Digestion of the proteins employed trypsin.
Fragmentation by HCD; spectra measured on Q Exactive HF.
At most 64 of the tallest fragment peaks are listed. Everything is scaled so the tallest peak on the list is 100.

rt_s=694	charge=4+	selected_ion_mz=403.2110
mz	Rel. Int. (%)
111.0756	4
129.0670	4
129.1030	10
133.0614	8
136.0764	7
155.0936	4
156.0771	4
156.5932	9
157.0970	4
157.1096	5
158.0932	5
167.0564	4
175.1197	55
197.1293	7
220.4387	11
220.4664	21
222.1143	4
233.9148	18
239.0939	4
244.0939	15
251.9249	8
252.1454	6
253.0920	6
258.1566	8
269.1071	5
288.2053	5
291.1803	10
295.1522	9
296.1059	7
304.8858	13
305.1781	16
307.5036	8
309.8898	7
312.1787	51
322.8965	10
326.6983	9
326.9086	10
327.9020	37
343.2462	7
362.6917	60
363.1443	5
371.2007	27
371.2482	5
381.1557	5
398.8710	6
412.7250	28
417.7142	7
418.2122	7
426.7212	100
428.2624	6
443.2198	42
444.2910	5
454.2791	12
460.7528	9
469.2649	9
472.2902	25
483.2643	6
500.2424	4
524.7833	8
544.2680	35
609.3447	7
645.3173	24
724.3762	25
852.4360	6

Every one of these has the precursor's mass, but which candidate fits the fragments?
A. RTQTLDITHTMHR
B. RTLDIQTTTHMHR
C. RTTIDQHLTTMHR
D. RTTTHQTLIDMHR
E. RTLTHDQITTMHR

Candidate E: RTLTHDQITTMHR. b and y ions with a match: 7 for A, 6 for B, 12 for C, 6 for D and 16 for E.

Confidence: 0.99
Peak annotations:
y2(2+) 156.59
y2(2+) iso1 157.10
y1-H2O 157.11
y1-NH3 158.09
y1 175.12
y3(2+) 222.11
DQ internal 244.09
HD internal 253.09
b2 258.16
MH internal 269.11
y2-NH3 295.15
b5(2+) 305.18
y2 312.18
a3 343.25
b6(2+) 362.69
HDQ internal 381.16
b7-H2O(2+) 417.71
b7-NH3(2+) 418.21
b7(2+) 426.72
y3 443.22
a4 444.29
b4-H2O 454.28
b4 472.29
b8(2+) 483.26
b9-H2O(2+) 524.78
y4 544.27
b5 609.34
y5 645.32
b6 724.38
b7 852.44